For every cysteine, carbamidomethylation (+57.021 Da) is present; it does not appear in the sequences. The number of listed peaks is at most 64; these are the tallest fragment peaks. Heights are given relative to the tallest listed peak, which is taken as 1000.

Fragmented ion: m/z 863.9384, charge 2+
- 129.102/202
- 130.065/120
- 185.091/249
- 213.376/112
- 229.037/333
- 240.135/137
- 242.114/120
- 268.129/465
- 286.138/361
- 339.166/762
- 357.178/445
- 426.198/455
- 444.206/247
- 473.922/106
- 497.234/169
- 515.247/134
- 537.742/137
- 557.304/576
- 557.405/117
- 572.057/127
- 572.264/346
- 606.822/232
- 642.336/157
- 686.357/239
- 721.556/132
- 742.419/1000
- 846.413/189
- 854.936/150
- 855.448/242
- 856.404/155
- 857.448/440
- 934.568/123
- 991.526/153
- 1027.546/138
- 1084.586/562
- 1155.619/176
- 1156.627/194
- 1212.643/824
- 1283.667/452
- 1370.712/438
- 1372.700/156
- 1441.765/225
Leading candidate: (ac)-AATASAGAGGIDGKPRTSP (near certain, 99%)
Modifications: acetylation on the N-terminus | Explained intensity: 76% | Backbone bonds with an ion: 11 of 18 | From protein: Mitochondrial 2-oxoglutarate/malate carrier protein (SLC25A11, Q02978) | Location: 2-20 | Precursor neutral mass: 1725.862 Da
Assignments:
- b_2, 185.091
- b_3-H2O, 268.129
- b_3, 286.138
- b_4-H2O, 339.166
- b_4, 357.178
- b_5-H2O, 426.198
- b_5, 444.206
- b_6-H2O, 497.234
- b_6, 515.247
- y_5, 557.304
- b_7, 572.264
- y_13++, 606.822
- y_14++, 642.336
- y_7, 742.419
- p-H2O++, 854.936
- y_8, 857.448
- y_10, 1027.546
- y_11, 1084.586
- y_12, 1155.619
- y_12 iso1, 1156.627
- y_13, 1212.643
- y_14, 1283.667
- y_15, 1370.712
- y_16, 1441.765

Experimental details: In terms of species, the sample is from Homo sapiens. Experimental condition: material: frontal cortex; clinical group: Alzheimer's disease. Digestion of the proteins employed Lys-N. The spectra come from Orbitrap Eclipse, and fragmentation was by HCD.